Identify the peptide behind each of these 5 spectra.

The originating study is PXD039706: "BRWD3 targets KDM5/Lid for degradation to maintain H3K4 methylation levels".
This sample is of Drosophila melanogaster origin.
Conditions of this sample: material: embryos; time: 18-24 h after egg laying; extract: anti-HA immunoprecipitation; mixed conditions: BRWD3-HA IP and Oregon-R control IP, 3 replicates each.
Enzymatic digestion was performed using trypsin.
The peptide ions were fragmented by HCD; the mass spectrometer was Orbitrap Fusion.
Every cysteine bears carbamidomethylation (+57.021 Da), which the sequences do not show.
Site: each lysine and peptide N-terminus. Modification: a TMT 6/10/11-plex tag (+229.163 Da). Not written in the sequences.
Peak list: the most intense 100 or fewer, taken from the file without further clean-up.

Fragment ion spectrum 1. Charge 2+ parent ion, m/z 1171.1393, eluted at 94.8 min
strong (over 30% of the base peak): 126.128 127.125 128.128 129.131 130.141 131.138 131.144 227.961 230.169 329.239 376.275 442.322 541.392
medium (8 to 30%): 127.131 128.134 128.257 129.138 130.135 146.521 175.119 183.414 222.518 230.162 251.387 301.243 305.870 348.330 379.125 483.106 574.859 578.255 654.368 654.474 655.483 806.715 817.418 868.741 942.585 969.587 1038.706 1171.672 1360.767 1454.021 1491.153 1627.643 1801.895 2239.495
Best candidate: VLVLADEVYQDNVYDK (highly likely, 90%)
Theoretical neutral mass: 2340.2619 Da
Backbone bonds with an ion: 7 of 15
Source protein: alanine transaminase (Alat, Q9VYD9)
Peak identities: 126.128 [tag reporter], 127.125 [tag reporter], 127.131 [tag reporter], 128.128 [tag reporter], 128.134 [tag reporter], 129.131 [tag reporter], 129.138 [tag reporter], 130.135 [tag reporter], 130.141 [tag reporter], 131.138 [tag reporter], 131.144 [tag reporter], 230.169 [whole tag], 301.243 [a1+], 329.239 [b1+], 376.275 [y1+], 442.322 [b2+], 541.392 [b3+], 654.368 [y3+], 654.474 [b4+], 655.483 [b4+ iso1], 969.587 [b7+]

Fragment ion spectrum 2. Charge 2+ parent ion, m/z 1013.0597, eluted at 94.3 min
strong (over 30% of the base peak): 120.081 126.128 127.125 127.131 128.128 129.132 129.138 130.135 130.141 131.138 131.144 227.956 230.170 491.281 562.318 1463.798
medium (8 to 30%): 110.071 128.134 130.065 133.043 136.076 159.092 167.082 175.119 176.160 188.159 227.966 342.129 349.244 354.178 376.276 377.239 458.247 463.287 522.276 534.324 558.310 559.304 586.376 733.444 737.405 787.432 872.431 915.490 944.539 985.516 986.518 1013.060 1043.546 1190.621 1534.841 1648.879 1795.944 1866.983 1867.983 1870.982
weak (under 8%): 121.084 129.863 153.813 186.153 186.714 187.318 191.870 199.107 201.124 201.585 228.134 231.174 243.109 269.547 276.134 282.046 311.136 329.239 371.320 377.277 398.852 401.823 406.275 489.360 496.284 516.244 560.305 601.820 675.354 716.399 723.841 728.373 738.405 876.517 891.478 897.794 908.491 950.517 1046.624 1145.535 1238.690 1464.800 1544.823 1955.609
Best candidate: FNAPGAQQFVFLLSTR (almost certain, 99%)
Theoretical neutral mass: 2024.1046 Da
Backbone bonds with an ion: 9 of 15
Peak identities: 120.081 [imm F], 121.084 [imm F iso1], 126.128 [tag reporter], 127.125 [tag reporter], 127.131 [tag reporter], 128.128 [tag reporter], 128.134 [tag reporter], 129.132 [tag reporter], 129.138 [tag reporter], 130.135 [tag reporter], 130.141 [tag reporter], 131.138 [tag reporter], 131.144 [tag reporter], 175.119 [y1+], 230.170 [whole tag], 231.174 [whole tag iso1], 349.244 [a1+], 354.178 [internal-PGAQ], 377.239 [b1+], 463.287 [a2+], 491.281 [b2+], 534.324 [a3+], 562.318 [b3+], 716.399 [b5+], 787.432 [b6+], 915.490 [b7+], 1013.060 [precursor++], 1043.546 [b8+], 1190.621 [b9+], 1238.690 [y10+], 1463.798 [y13+], 1464.800 [y13+ iso1], 1534.841 [y14+], 1648.879 [y15+]

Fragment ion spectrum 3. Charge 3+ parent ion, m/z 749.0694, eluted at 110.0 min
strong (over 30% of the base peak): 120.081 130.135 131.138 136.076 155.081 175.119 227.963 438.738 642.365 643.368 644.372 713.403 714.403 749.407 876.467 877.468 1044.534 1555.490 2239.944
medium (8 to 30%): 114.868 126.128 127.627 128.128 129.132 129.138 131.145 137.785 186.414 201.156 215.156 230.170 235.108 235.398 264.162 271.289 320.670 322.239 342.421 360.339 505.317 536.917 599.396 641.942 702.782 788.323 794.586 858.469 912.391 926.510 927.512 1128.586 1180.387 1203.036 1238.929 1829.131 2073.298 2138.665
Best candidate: ISPDAYIQMALQLAYYR (highly likely, 90%)
Theoretical neutral mass: 2244.1816 Da
Backbone bonds with an ion: 6 of 16
Source protein: carnitine O-palmitoyltransferase (whd, Q9V3K9)
Peak identities: 126.128 [tag reporter], 128.128 [tag reporter], 129.132 [tag reporter], 129.138 [tag reporter], 130.135 [tag reporter], 131.138 [tag reporter], 131.145 [tag reporter], 136.076 [imm Y], 175.119 [y1+], 230.170 [whole tag], 642.365 [b4+], 713.403 [b5+], 714.403 [b5+ iso1], 876.467 [b6+], 877.468 [b6+ iso1], 926.510 [y7+], 927.512 [y7+ iso1], 1128.586 [y9+]

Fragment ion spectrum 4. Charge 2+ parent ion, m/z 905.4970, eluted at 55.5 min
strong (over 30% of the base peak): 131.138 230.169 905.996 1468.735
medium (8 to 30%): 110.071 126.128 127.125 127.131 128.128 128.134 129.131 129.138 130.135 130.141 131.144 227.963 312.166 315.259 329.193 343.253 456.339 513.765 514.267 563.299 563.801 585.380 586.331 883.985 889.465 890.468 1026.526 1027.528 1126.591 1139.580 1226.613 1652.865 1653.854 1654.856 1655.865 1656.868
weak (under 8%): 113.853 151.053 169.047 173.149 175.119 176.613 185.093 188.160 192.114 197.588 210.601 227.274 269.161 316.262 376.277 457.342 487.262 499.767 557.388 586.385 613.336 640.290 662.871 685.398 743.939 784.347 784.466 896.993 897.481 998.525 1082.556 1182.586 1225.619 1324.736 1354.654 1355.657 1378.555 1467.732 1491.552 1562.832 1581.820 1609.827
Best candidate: ILESGCHVVVGTPGR (almost certain, 99%)
Theoretical neutral mass: 1808.9770 Da
Backbone bonds with an ion: 10 of 14
Peak identities: 110.071 [imm H], 126.128 [tag reporter], 127.125 [tag reporter], 127.131 [tag reporter], 128.128 [tag reporter], 128.134 [tag reporter], 129.131 [tag reporter], 129.138 [tag reporter], 130.135 [tag reporter], 130.141 [tag reporter], 131.138 [tag reporter], 131.144 [tag reporter], 175.119 [y1+], 230.169 [whole tag], 312.166 [y3-NH3+], 315.259 [a1+], 316.262 [a1+ iso1], 329.193 [y3+], 343.253 [b1+], 456.339 [b2+], 457.342 [b2+ iso1], 487.262 [y5+], 513.765 [b7++], 514.267 [b7++ iso1], 557.388 [a3+], 563.299 [b8++], 563.801 [b8++ iso1], 585.380 [b3+], 586.331 [y6+], 586.385 [b3+ iso1], 685.398 [y7+], 784.466 [y8+], 889.465 [b6+], 890.468 [b6+ iso1], 998.525 [a7+], 1026.526 [b7+], 1027.528 [b7+ iso1], 1225.619 [y12+], 1354.654 [y13+], 1355.657 [y13+ iso1], 1467.732 [y14+]

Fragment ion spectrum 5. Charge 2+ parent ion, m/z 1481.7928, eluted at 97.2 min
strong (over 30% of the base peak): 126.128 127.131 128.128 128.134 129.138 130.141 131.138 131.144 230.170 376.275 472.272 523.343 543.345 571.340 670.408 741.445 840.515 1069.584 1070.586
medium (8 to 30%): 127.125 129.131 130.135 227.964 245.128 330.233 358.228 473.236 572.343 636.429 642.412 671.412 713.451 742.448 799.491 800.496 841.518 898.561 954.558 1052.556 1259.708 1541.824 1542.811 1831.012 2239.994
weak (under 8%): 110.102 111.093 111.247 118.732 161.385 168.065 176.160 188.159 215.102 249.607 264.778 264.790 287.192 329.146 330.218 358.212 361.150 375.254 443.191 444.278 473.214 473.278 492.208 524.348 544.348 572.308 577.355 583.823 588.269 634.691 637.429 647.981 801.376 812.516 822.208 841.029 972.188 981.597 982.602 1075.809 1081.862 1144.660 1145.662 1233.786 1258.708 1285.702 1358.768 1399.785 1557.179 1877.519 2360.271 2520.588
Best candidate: GANVVAVNDPFIDVNYM(ox)VYLFK (almost certain, 99%)
Theoretical neutral mass: 2961.5716 Da
Backbone bonds with an ion: 15 of 21
Source protein: Glyceraldehyde-3-phosphate dehydrogenase 2 (Gapdh2, P07487)
Peak identities: 126.128 [tag reporter], 127.125 [tag reporter], 127.131 [tag reporter], 128.128 [tag reporter], 128.134 [tag reporter], 129.131 [tag reporter], 129.138 [tag reporter], 130.135 [tag reporter], 130.141 [tag reporter], 131.138 [tag reporter], 131.144 [tag reporter], 215.102 [internal-DV], 230.170 [whole tag], 245.128 [internal-PF], 287.192 [b1+], 329.146 [internal-VND], 330.233 [a2+], 358.212 [internal-PFI], 358.228 [b2+], 376.275 [y1+], 444.278 [a3+], 472.272 [b3+], 473.236 [internal-DPFI], 473.278 [b3+ iso1], 492.208 [internal-DVNY], 523.343 [y2+], 524.348 [y2+ iso1], 543.345 [a4+], 544.348 [a4+ iso1], 571.340 [b4+], 572.308 [internal-PFIDV], 572.343 [b4+ iso1], 636.429 [y3+], 637.429 [y3+ iso1], 642.412 [a5+], 670.408 [b5+], 671.412 [b5+ iso1], 713.451 [a6+], 741.445 [b6+], 742.448 [b6+ iso1], 799.491 [y4+], 800.496 [y4+ iso1], 812.516 [a7+], 840.515 [b7+], 841.518 [b7+ iso1], 898.561 [y5+], 954.558 [b8+], 981.597 [y6-CH4SO+], 982.602 [y6-CH4SO+ iso1], 1052.556 [b9-NH3+], 1069.584 [b9+], 1070.586 [b9+ iso1], 1144.660 [y7-CH4SO+], 1145.662 [y7-CH4SO+ iso1], 1258.708 [y8-CH4SO+], 1259.708 [y8-CH4SO+ iso1], 1541.824 [b13+]